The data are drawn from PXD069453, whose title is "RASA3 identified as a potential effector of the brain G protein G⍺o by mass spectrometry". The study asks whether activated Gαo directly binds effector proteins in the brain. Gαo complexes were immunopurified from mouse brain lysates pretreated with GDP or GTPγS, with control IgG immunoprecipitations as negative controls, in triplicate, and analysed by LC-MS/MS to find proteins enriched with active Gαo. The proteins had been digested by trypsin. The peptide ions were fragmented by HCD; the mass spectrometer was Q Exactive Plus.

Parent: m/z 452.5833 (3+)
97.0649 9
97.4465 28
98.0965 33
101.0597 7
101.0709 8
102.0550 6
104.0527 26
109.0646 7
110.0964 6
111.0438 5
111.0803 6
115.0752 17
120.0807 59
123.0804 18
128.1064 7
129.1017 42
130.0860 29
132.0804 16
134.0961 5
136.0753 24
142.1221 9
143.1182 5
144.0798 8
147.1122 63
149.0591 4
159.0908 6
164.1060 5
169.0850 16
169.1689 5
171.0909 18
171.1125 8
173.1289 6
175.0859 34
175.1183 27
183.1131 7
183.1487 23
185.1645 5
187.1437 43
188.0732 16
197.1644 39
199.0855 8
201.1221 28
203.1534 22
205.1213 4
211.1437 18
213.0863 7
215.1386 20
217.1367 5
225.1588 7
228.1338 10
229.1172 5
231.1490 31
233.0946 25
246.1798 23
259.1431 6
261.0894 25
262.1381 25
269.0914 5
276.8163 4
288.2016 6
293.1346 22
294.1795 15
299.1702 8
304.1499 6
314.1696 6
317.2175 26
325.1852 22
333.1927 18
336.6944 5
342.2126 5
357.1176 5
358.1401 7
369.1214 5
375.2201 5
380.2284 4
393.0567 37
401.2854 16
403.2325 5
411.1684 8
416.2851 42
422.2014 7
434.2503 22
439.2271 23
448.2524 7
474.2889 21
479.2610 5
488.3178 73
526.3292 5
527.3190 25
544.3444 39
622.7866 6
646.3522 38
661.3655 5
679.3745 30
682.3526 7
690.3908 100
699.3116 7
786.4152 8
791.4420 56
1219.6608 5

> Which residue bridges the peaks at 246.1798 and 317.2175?
Taking the difference yields 71.0377, in agreement with alanine (A), residue mass 71.0371.

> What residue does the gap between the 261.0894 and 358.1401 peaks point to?
The peaks are 97.0507 apart, matching proline (P) with residue mass 97.0528.

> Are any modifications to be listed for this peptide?
Negative.

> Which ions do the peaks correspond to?
101.0709: imm. Q, 102.0550: imm. E, 104.0527: imm. M, 129.1017: y1-18, 130.0860: y1-17, 147.1122: y1, 233.0946: a2, 246.1798: y2, 261.0894: b2, 317.2175: y3, 358.1401: b3, 416.2851: y4, 527.3190: y5-17, 544.3444: y5, 699.3116: b6

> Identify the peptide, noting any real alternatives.
* MEPLNNLQVAVK: very strong

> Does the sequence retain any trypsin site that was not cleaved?
No.

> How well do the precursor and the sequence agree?
A theoretical m/z of 452.5832 puts the error at +0.1 ppm.

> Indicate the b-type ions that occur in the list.
b2, b3 and b6.